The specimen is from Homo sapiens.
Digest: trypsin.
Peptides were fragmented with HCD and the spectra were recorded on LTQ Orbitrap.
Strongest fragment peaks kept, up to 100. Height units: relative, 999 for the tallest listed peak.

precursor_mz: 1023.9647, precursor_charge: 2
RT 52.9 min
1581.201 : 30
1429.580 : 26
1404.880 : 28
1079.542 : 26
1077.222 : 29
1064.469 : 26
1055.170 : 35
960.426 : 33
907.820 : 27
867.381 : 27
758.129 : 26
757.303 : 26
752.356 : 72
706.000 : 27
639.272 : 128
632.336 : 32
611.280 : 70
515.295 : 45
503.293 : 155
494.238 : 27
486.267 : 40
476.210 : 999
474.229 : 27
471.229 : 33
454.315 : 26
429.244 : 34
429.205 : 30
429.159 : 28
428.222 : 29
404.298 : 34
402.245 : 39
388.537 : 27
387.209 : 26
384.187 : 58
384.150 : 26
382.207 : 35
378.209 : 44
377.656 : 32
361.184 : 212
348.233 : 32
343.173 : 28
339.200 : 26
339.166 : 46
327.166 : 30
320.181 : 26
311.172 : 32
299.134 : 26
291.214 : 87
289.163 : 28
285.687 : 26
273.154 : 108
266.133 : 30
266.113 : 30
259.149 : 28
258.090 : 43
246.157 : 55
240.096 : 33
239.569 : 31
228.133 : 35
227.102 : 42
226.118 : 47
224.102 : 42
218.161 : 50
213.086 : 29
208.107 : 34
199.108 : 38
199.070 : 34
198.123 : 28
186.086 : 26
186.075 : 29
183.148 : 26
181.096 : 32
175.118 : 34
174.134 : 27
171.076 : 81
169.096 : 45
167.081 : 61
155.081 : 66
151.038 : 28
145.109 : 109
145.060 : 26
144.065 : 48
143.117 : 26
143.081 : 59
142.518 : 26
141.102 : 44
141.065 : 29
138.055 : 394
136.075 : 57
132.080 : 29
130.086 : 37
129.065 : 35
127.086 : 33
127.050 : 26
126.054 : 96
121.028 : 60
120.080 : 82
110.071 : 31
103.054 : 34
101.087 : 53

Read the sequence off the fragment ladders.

Precursor m/z 1023.9647, charge 2+, neutral mass 2045.915 Da.

From the C-terminus, the y series, with water plus one proton (19.018) as its origin:
y1 175.118: +156.100 = R
y2 289.163: +114.045 = N
y3 402.245: +113.082 = L/I
y4 503.293: +101.048 = T
y5 632.336: +129.043 = E
The whole peptide (MH+) lies 1414.59 above the last y ion, matching residues not identified by this step

b ions read from the N-terminal end; the starting point is a proton (1.007):
b1 246.157: +245.150 = T with the terminal +144.10
b2 361.184: +115.027 = D
b3 476.210: +115.026 = D
b4 639.272: +163.062 = Y
b5 752.356: +113.084 = L/I
b6 867.381: +115.025 = D

Across the two ladders, b 867.381 to the complement of y 632.336: 548.21 = residues not identified by this step

Together the steps give [+144.1021]-TDDYLD{548.21}ETLNR, with each open stretch written as its mass. Read L as L or I.

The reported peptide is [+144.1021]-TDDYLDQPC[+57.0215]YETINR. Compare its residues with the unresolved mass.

- QPC[+57.0215]Y: calculated 548.205, observed 548.21
Its calculated mass is 2045.912 Da, and the precursor gives 2045.915.

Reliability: 0.99
Ion assignments: imm. Y = 136.075 | tag ion = 145.109 | y1 = 175.118 | a1 = 218.161 | b1 = 246.157 | y2 = 289.163 | b2-H2O = 343.173 | b2 = 361.184 | y3 = 402.245 | b3 = 476.210 | y4-NH3 = 486.267 | y4 = 503.293 | a4 = 611.280 | y5 = 632.336 | b4 = 639.272 | b5 = 752.356 | b6 = 867.381